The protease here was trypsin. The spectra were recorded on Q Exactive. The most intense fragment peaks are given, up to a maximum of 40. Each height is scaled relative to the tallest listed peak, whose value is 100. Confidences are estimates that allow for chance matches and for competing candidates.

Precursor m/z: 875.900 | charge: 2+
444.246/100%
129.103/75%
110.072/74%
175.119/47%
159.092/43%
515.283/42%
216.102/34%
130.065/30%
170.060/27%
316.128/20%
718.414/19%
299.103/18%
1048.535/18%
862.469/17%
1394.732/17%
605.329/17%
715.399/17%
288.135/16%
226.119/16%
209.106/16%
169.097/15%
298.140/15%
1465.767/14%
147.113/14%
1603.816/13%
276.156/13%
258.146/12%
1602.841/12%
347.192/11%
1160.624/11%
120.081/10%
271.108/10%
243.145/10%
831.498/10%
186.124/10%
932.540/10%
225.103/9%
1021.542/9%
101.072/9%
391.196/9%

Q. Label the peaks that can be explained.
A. 147.11 = y1+ | 276.16 = y2+ | 347.19 = y3+ | 444.25 = y4+ | 515.28 = y5+ | 715.40 = y7+ | 862.47 = y8+ | 1048.54 = y10+ | 316.13 = b2+ | 129.10 = y1-H2O+ | 258.15 = y2-H2O+ | 288.14 = a2+ | 298.14 = internal-PAE | 101.07 = imm. Q | 120.08 = imm. F | 159.09 = imm. W

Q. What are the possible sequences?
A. WESDGQGEFSIAPAEK 0.99
Likely also present: KNVSDGIAHVHASFNNTIITITDR (3+), giving 175.12 = y1+ | 243.15 = b2+ | 391.20 = y3+ | 605.33 = y5+ | 718.41 = y6+ | 831.50 = y7+ | 932.54 = y8+ | 1021.54 = b10+ | 1160.62 = y10+ | 1394.73 = y12+ | 1465.77 = y13+